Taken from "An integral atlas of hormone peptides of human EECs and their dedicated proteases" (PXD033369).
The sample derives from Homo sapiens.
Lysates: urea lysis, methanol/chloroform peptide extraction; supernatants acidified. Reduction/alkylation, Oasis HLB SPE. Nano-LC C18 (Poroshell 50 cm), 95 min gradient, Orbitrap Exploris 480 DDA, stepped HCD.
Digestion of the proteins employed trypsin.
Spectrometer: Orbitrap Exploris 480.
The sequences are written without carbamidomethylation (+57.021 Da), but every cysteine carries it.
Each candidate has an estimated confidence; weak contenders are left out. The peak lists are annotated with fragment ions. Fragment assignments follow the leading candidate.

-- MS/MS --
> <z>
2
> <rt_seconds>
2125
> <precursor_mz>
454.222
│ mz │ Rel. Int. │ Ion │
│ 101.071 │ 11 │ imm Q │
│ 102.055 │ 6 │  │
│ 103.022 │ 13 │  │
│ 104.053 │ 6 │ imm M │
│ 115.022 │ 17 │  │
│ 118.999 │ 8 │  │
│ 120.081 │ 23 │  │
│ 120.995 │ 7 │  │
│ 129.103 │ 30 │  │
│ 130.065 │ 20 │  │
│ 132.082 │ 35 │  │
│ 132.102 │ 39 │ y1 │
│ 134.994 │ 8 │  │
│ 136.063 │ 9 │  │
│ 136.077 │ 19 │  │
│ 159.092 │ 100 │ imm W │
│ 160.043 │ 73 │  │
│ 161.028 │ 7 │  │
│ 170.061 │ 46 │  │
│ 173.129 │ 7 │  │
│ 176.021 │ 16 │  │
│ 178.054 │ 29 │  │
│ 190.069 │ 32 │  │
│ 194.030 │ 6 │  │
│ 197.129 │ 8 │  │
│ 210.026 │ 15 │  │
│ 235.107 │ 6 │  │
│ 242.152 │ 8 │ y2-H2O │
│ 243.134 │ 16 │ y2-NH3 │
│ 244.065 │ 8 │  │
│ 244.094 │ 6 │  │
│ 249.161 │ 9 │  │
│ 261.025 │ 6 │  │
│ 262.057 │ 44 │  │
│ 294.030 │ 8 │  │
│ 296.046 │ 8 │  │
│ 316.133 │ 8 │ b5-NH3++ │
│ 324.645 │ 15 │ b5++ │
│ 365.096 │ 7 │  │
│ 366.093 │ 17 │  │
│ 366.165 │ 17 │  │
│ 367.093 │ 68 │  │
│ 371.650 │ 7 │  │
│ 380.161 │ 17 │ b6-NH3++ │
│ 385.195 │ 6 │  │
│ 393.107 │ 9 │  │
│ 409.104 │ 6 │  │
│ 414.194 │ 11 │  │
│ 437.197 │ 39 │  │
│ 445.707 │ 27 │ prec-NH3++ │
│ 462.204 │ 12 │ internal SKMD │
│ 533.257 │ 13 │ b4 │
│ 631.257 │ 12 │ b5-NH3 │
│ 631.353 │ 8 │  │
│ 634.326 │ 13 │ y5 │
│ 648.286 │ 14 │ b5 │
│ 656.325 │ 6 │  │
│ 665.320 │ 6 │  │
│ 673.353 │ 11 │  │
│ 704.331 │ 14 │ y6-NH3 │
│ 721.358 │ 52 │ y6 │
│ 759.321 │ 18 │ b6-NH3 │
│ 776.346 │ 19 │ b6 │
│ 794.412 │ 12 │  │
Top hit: WSKMDQL
Certainty: 0.98
Lower-ranked matches: none
Chemical formula: C40H62N10O12S
Matched intensity: 35%
Bond coverage: 5 of 6
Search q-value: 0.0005
From protein: Chromogranin-A (CHGA, P10645)
Observed mass: 906.429 Da
Termini: one end was not made by the enzyme
Stretches of unproven order: K3-M4